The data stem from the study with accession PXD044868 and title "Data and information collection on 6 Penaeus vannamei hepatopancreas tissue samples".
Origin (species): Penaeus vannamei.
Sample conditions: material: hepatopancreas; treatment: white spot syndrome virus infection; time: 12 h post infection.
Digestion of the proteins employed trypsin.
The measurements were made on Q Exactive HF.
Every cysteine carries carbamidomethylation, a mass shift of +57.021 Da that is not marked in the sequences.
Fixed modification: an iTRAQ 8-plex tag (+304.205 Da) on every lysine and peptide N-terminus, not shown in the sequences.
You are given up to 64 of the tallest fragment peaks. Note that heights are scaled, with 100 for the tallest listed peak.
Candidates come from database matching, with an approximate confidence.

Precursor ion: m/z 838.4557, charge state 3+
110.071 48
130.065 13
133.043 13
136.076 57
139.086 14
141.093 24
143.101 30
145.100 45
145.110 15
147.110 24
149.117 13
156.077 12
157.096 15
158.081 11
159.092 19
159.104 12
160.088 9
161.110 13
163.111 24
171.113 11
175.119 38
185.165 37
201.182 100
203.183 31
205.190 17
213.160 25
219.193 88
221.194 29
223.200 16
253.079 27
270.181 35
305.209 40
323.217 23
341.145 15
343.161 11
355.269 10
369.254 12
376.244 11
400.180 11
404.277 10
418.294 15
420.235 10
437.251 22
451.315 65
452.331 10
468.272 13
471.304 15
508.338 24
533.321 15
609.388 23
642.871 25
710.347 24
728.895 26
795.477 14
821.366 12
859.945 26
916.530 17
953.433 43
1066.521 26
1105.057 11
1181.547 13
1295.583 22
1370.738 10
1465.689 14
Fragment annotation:
m/z 159.092: imm. W
m/z 369.254: b1^2
m/z 451.315: y1
m/z 471.304: b3^2
m/z 508.338: y2
m/z 609.388: y3
m/z 642.871: b6^2
m/z 728.895: b8^2
m/z 795.477: y4
m/z 859.945: b10^2
Top candidate: KGFVEDGDFDWTGK
Match confidence: high
Mods: only the fixed ones
Molecular formula: C94[13C]21H173N26[15N]3O33
Calculated mass: 2512.3366 Da
Error: +3.4 ppm
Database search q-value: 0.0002
Neutral mass: 2512.345 Da
Order taken from the database: G2-F3, V4-D6, G7-D8, F9-D10